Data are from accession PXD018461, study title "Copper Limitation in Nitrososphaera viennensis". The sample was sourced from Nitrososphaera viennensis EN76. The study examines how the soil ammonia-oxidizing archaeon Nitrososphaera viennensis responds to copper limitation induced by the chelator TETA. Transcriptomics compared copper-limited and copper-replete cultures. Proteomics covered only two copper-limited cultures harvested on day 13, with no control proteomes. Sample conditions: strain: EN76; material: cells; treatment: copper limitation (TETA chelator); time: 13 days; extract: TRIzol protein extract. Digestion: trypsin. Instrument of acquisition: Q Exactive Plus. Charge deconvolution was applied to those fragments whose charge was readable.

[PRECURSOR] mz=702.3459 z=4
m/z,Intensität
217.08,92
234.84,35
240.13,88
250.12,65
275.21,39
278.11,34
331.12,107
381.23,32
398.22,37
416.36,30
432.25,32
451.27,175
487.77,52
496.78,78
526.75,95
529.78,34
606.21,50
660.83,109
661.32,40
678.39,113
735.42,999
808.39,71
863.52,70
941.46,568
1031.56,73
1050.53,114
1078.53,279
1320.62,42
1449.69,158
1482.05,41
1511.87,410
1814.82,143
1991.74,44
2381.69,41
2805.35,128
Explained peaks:
- 451.27: y3
- 678.39: y5
- 735.42: y6
- 863.52: y7
- 432.25: y7 2+
- 496.78: y8 2+
- 808.39: y13 2+
- 941.46: b8
- 1078.53: b9
- 660.83: b11 2+
- 1449.69: b12
- 1814.82: b15
- 487.77: y8-H2O 2+
Candidate sequences:
- IDRQELADHIEEYSDEKGNLYLR [0.90]
Elemental formula: C121H188N34O43
Share of listed intensity explained: 63%
Taxon: Nitrososphaera viennensis
Measured neutral mass: 2805.354 Da
Order taken from the database: I1-D8, Y13-D15, N19-L20, Y21-R23